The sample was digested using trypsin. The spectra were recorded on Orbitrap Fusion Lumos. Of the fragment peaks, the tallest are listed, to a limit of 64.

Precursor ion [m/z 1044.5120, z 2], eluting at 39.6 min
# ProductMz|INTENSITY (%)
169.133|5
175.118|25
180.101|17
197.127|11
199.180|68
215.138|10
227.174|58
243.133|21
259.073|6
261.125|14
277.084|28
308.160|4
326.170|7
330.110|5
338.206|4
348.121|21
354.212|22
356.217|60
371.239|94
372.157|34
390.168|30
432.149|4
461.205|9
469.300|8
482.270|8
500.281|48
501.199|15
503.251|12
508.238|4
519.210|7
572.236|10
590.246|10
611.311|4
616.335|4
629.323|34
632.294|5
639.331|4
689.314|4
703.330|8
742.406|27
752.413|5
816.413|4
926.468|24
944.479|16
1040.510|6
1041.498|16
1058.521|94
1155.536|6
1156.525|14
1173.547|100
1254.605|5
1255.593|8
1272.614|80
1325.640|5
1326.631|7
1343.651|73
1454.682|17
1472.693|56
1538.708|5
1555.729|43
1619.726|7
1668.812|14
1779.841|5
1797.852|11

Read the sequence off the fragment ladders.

Precursor m/z = 1044.5120, charge = 2+, neutral mass = 2087.009 Da.

y series, C-terminal residue first, counted from water plus a proton (19.018):
y1 175.118: +156.100 = R
y3 371.239: +196.121 = a gap that may be P + V (this step gives no order)
y4 500.281: +129.042 = E
y5 629.323: +129.042 = E
y6 742.406: +113.083 = L/I
y 944.479: +202.073 = a gap that may be A + M, or D + S (this step gives no order)
y 1058.521: +114.042 = N
y 1173.547: +115.026 = D
y 1272.614: +99.067 = V
y 1343.651: +71.037 = A
y 1472.693: +129.042 = E
y 1619.726: +147.033 = M(+15.99)
Remaining mass between the last y ion and MH+: 468.29 = a stretch that the mass alone does not identify

b ions, from the N-terminus, starting at a proton (1.007):
b2 227.174: +226.167 = a gap consistent with L/I + L/I
b3 356.217: +129.043 = E
b4 469.300: +113.083 = L/I
b5 616.335: +147.035 = M(+15.99)
b7 816.413: +200.078 = a gap that may be A + E (this step gives no order)

Putting the steps together: [226.167]ELM[Oxidation]EAVDN[202.073]LEE[196.121]R. This is not a full sequence. I and L are not distinguished.

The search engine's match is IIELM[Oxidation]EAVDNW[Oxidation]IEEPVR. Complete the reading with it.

- II: calculated 226.168, observed 226.167
- W[Oxidation]: calculated 202.074, observed 202.073
- PV: calculated 196.121, observed 196.121
The whole peptide comes to 2087.025 Da, against 2087.009 measured.

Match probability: 90%
Ion assignments:
y9 1173.547
y8 1058.521
y3 371.239
y10 1272.614
y11 1343.651
a2 199.180
b3 356.217
b2 227.174
y12 1472.693
y4 500.281
y13-CH4SO 1555.729
y5 629.323
int(ELM[Oxidation]-H2O) 372.157
int(ELM[Oxidation]) 390.168
int(M[Oxidation]E) 277.084
y6 742.406
y1 175.118
y7-H2O 926.468
y3-NH3 354.212
int(M[Oxidation]EA) 348.121
int(IE) 243.133
y12-H2O 1454.682
y7 944.479
y8-NH3 1041.498
y9-NH3 1156.525
y14-CH4SO 1668.812
int(LM[Oxidation]) 261.125
int(IELM[Oxidation]) 503.251
int(PV) 197.127
y15-CH4SO 1797.852
int(IE-CO) 215.138
int(LM[Oxidation]EA) 461.205
b4 469.300
y4-H2O 482.270
y10-NH3 1255.593
y11-NH3 1326.631
int(EPV) 326.170
y13 1619.726
int(ELM[Oxidation]E) 519.210
y8-H2O 1040.510
int(M[Oxidation]E-H2O) 259.073
y9-H2O 1155.536
y11-H2O 1325.640
int(M[Oxidation]EA-H2O) 330.110
b7-CH4SO 752.413
int(PV-CO) 169.133
y10-H2O 1254.605
b3-H2O 338.206
int(EPV-H2O) 308.160
y5-H2O 611.311
b5 616.335
int(DNW[Oxidation]) 432.149
b7 816.413